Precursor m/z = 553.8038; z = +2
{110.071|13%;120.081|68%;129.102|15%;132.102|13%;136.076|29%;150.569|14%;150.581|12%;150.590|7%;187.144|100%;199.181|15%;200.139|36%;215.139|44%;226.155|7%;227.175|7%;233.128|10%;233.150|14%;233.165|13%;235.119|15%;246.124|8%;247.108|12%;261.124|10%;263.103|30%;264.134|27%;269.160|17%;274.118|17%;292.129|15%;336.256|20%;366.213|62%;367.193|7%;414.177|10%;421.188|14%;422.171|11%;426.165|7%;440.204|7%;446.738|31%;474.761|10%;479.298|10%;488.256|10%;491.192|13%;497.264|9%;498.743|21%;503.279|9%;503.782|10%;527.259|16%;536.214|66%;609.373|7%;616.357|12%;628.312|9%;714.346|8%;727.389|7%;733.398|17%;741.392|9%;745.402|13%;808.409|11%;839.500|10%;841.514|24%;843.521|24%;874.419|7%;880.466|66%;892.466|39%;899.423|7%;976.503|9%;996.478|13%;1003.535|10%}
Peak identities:
ion	m/z
y1	132.102
y2	269.160
y3	366.213
y4	479.298
y5	616.357
y6	745.402
y7	892.466
y7^2+	446.738
y8^2+	503.279
b2	215.139
b5	628.312
b6	741.392
b8^2+	488.256
y6-H2O	727.389
a2	187.144
internal FEH	414.177
internal LFEH	527.259
imm(H)	110.071
imm(F)	120.081
y8^2+ iso1	503.782
Call: TLFEHLPHI
Probability: 0.99
Molecular formula: C53H79N13O13
Error: +0.9 ppm
Cleavages seen: 8 of 8
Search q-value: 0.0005
Protein: Growth factor receptor-bound protein 14 (GRB14, Q14449)
Position in protein: 150-158
Protein's organism: Homo sapiens
Order not fixed by the main ion series: none
Apparently also in the isolation window: NLFNRYPAL, 2+, precursor 554.30. Ions: y6 733.398, b6 808.409, y7 880.466, b8 976.503

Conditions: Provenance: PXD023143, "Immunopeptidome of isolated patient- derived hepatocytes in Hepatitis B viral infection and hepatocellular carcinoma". In terms of species, the sample is from Homo sapiens. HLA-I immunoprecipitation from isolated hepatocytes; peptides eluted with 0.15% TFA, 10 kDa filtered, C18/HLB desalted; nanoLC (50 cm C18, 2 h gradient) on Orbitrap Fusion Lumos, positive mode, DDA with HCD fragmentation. Experimental condition: extract: HLA-I bound peptides (immunoprecipitation). Digestion protocol: none (no protease). Data were collected with HCD fragmentation on Orbitrap Fusion Lumos.